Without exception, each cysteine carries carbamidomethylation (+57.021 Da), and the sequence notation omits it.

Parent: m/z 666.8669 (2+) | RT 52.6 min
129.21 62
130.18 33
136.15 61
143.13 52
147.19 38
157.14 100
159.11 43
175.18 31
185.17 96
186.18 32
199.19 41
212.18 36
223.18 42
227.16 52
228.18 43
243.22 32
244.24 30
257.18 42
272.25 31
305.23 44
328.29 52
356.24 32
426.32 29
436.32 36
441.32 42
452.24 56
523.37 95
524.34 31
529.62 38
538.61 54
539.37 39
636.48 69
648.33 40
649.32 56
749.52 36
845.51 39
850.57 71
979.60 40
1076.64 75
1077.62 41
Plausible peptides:
1. AANPETLIAFGTK (prob. 0.99)
Formula: C60H97N15O19
Cleavages seen: 10 of 12
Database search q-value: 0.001
Protein match: Sperm-tail PG-rich repeat (Tb09.211.2450, Q38DR1)
Location: 232-244
Organism: Trypanosoma brucei
Explained peaks: 143.13 = b2, 147.19 = y1, 257.18 = b3, 305.23 = y3, 452.24 = y4, 523.37 = y5, 524.34 = y5 iso1, 636.48 = y6, 749.52 = y7, 850.57 = y8, 979.60 = y9, 1076.64 = y10, 1077.62 = y10 iso1

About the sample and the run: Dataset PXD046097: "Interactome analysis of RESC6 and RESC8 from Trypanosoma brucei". The sample under study is from Trypanosoma brucei. Sample conditions: strain: procyclic form 29-13; material: mitochondrial extract; extract: streptavidin pulldown of biotinylated proteins; genotype: parental (no TurboID). Cleavage enzyme: trypsin. Fragmentation by HCD; spectra measured on Orbitrap Fusion Lumos. Expect fragment mass errors of up to 0.5 m/z.